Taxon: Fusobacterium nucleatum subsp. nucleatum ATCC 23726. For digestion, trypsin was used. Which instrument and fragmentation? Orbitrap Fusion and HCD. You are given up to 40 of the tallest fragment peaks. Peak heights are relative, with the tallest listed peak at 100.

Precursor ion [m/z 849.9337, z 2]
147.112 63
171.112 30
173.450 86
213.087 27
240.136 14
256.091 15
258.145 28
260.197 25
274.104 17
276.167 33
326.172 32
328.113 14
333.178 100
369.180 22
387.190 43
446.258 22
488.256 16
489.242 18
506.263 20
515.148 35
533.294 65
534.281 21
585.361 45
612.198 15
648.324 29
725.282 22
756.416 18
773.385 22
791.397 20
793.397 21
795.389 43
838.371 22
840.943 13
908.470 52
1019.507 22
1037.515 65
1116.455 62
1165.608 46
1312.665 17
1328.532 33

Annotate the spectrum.
147.11 [y1], 171.11 [b2], 256.09 [internal GTD-H2O], 258.15 [y2-H2O], 274.10 [internal GTD], 333.18 [y3], 369.18 [b4-H2O], 387.19 [b4], 446.26 [y4], 533.29 [y5], 648.32 [y6], 773.39 [b7-H2O], 791.40 [b7], 793.40 [y14(2+)], 795.39 [y7], 840.94 [prec-H2O(2+)], 908.47 [y8], 1019.51 [y9-H2O], 1037.52 [y9], 1165.61 [y10], 1312.67 [y11]

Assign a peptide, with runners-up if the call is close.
{"LGTDFKELFDSIGEK": 0.99}

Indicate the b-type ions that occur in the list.
b2, b4 and b7.

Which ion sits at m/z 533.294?
m/z 533.294 corresponds to y5, i.e. the last 5 residues (SIGEK), charge 1+.

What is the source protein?
dTDP-4-dehydrorhamnose reductase (rfbD, D5RFH7), residues 11 to 25.

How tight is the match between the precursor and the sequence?
Error +1.0 ppm vs. calculated m/z 849.9329.